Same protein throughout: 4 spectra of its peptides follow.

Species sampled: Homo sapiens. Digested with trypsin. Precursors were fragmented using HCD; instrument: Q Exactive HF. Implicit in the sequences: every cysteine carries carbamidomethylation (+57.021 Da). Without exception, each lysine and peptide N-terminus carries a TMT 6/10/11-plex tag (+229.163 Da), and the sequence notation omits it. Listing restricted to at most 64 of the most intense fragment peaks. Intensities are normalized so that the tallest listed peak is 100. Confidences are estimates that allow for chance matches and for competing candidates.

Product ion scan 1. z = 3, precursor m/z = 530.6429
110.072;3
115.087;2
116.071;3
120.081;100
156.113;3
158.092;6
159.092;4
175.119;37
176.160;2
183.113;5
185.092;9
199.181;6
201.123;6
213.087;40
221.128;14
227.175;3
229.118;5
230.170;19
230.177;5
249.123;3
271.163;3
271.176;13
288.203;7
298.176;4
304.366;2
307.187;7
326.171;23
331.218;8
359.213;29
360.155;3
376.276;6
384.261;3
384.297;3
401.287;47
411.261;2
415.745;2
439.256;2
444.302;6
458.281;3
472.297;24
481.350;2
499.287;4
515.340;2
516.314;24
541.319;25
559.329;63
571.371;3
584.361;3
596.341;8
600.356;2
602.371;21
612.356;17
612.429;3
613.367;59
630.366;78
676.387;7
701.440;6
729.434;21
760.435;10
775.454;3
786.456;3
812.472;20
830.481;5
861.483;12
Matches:
1. ELSAVTFPDIIR	99%
Fragment ions: [(175.12, "y1"), (288.20, "y2"), (401.29, "y3"), (516.31, "y4"), (613.37, "y5"), (307.19, "y5²⁺"), (760.44, "y6"), (861.48, "y7"), (359.21, "b1"), (472.30, "b2"), (559.33, "b3"), (630.37, "b4"), (729.43, "b5"), (830.48, "b6"), (158.09, "y1-NH3"), (271.18, "y2-NH3"), (384.26, "y3-NH3"), (499.29, "y4-NH3"), (596.34, "y5-NH3"), (541.32, "b3-H2O"), (612.36, "b4-H2O"), (812.47, "b6-H2O"), (331.22, "a1"), (444.30, "a2"), (602.37, "a4"), (701.44, "a5"), (183.11, "internal LS-H2O"), (185.09, "internal PD-CO"), (199.18, "internal II-CO"), (201.12, "internal LS"), (213.09, "internal PD"), (221.13, "internal TF-CO"), (227.18, "internal II"), (229.12, "internal DI"), (249.12, "internal TF"), (326.17, "internal PDI"), (360.16, "internal FPD"), (439.26, "internal PDII"), (120.08, "imm(F)"), (230.17, "tag ion")]

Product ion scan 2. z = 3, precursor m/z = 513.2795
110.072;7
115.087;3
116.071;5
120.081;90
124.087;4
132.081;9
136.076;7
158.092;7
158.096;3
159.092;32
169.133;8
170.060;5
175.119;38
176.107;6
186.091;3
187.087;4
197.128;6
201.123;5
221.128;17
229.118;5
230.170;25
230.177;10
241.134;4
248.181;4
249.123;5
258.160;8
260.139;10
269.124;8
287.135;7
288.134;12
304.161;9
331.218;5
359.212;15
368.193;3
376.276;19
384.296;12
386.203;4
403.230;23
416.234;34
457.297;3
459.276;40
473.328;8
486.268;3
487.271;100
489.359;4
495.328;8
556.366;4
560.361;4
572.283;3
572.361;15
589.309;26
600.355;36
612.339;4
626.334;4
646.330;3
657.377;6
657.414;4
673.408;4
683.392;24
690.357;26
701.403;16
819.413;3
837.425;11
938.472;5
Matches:
1. EGAITFTWVER	99%
Fragment ions: [(175.12, "y1"), (304.16, "y2"), (403.23, "y3"), (589.31, "y4"), (690.36, "y5"), (837.43, "y6"), (938.47, "y7"), (359.21, "b1"), (416.23, "b2"), (487.27, "b3"), (600.36, "b4"), (701.40, "b5"), (158.09, "y1-NH3"), (287.14, "y2-NH3"), (386.20, "y3-NH3"), (572.28, "y4-NH3"), (819.41, "y6-H2O"), (683.39, "b5-H2O"), (331.22, "a1"), (459.28, "a3"), (572.36, "a4"), (673.41, "a5"), (201.12, "internal VE-CO"), (221.13, "internal TF-CO"), (229.12, "internal VE"), (249.12, "internal TF"), (260.14, "internal TW-CO"), (288.13, "internal TW"), (120.08, "imm(F)"), (159.09, "imm(W)"), (230.17, "tag ion")]

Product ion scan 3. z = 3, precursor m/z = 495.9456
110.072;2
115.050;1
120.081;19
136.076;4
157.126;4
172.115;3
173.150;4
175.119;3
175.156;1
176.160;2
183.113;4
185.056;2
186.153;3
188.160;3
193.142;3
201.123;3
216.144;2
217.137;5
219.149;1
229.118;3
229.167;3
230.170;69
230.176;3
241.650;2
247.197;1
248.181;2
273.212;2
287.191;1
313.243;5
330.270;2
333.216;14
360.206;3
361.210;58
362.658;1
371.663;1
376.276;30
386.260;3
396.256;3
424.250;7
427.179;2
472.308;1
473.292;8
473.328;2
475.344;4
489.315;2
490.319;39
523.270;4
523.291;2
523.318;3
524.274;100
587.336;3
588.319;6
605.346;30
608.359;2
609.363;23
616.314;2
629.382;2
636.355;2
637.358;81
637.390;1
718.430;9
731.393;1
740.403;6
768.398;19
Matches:
1. MYLMLDNK	99%
Fragment ions: [(376.28, "y1"), (490.32, "y2"), (605.35, "y3"), (718.43, "y4"), (361.21, "b1"), (524.27, "b2"), (637.36, "b3"), (768.40, "b4"), (472.31, "y2-H2O"), (473.29, "y2-NH3"), (587.34, "y3-H2O"), (588.32, "y3-NH3"), (333.22, "a1"), (609.36, "a3"), (740.40, "a4"), (201.12, "internal LD-CO"), (229.12, "internal LD"), (136.08, "imm(Y)"), (230.17, "tag ion")]

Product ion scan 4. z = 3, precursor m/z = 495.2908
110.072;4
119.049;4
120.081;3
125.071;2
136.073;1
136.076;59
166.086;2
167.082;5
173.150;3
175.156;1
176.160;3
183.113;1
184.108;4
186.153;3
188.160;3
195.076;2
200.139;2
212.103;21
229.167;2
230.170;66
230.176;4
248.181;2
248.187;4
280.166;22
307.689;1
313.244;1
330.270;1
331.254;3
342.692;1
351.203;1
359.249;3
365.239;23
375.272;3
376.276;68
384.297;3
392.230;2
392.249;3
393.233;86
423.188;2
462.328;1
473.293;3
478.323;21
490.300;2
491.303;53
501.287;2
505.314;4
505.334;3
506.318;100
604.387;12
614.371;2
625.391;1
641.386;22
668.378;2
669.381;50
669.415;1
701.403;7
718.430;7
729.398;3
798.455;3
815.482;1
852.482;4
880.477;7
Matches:
1. YLYPNIDK	99%
Fragment ions: [(376.28, "y1"), (491.30, "y2"), (604.39, "y3"), (718.43, "y4"), (815.48, "y5"), (393.23, "b1"), (506.32, "b2"), (669.38, "b3"), (880.48, "b5"), (359.25, "y1-NH3"), (473.29, "y2-H2O"), (701.40, "y4-NH3"), (351.20, "y4-NH3²⁺"), (798.46, "y5-NH3"), (365.24, "a1"), (478.32, "a2"), (641.39, "a3"), (852.48, "a5"), (184.11, "internal PN-CO"), (212.10, "internal PN"), (136.08, "imm(Y)"), (230.17, "tag ion")]

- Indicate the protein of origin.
  Signal transducer and activator of transcription 1-alpha/beta (STAT1, P42224).

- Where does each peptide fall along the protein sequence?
  MYLMLDNK (202-209), EGAITFTWVER (609-619), ELSAVTFPDIIR (638-649), YLYPNIDK (666-673).

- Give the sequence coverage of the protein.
  The covered part amounts to 39 of 750 residues (5%).